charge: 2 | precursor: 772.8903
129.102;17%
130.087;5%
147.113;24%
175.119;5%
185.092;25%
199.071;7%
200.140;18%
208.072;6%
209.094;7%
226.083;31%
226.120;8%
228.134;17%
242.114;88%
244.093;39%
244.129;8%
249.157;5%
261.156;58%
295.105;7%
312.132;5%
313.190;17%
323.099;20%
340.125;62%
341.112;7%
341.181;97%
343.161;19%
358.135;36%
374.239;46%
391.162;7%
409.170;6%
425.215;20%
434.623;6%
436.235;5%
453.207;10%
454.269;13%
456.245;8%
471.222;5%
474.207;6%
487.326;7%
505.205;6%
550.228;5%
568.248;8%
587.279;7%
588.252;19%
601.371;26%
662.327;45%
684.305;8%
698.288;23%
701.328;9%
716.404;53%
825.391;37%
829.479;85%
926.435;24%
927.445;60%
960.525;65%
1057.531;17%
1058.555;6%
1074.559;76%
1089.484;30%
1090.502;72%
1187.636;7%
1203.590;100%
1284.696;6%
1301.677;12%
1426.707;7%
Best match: ENNLNMLDNILNK
Confidence in the match: 0.99
Other candidates: none
PTMs: none
Elemental formula: C64H109N19O23S
Calculated monoisotopic mass: 1543.7664 Da
Precursor error: -0.3 ppm
Intensity explained: 49%
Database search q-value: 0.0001
Order not fixed by the main ion series: E1-N2
Marked peaks: 147.113 = y1, 261.156 = y2, 374.239 = y3, 487.326 = y4, 601.371 = y5, 716.404 = y6, 829.479 = y7, 960.525 = y8, 1074.559 = y9, 1187.636 = y10, 1301.677 = y11, 244.093 = b2, 358.135 = b3, 471.222 = b4, 129.102 = y1-H2O, 130.087 = y1-NH3, 244.129 = y2-NH3, 1057.531 = y9-NH3, 226.083 = b2-H2O, 340.125 = b3-H2O, 341.112 = b3-NH3, 453.207 = b4-H2O, 698.288 = b6-H2O, 200.140 = internal-NL-CO, 228.134 = internal-NL, 343.161 = internal-LDN, 456.245 = internal-LDNI

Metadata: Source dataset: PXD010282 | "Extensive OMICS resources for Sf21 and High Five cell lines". Species listed for the study: Spodoptera frugiperda and Trichoplusia ni. Sample details: strain: High Five; material: cells; extract: tryptic peptides, high pH reversed-phase prefractionated; method: MaxQuant Andromeda peak list, HCD FTMS. Peptides were produced with trypsin as the protease. Multiply charged fragments may be listed at their singly charged m/z, since the data were charge-deconvoluted.